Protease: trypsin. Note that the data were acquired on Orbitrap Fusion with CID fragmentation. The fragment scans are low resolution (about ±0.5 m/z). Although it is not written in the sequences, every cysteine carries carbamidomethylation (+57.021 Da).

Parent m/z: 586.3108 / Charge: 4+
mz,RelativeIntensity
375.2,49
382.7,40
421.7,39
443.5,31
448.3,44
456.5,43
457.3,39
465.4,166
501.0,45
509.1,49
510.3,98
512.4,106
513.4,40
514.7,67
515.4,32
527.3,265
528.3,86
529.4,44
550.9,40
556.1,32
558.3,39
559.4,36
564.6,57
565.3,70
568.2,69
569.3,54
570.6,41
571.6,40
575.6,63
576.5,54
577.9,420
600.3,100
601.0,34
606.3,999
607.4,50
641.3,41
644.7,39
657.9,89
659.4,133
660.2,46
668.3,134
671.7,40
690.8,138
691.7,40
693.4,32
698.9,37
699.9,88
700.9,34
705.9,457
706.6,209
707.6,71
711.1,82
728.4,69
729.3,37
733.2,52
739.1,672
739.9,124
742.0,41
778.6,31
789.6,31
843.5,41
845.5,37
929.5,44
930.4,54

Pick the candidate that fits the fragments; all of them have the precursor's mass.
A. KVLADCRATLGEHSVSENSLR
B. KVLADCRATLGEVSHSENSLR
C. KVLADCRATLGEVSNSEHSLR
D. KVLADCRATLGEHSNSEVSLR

C fits best. Match counts for b and y ions: 17 for A, 20 for B, 23 for C and 17 for D.

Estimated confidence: very high, 99%
Ions assigned:
* 375.2 = y3
* 512.4 = y4
* 641.3 = y5
* 728.4 = y6
* 929.5 = y8
* 465.4 = y8^2
* 606.3 = y16^3
* 668.3 = y18^3
* 705.9 = y19^3
* 739.1 = y20^3
* 527.3 = b5
* 843.5 = b7
* 657.9 = b12^2
* 510.3 = b5-17
* 659.4 = a6
* 513.4 = y4 isotope
* 528.3 = b5 isotope
* 729.3 = y6 isotope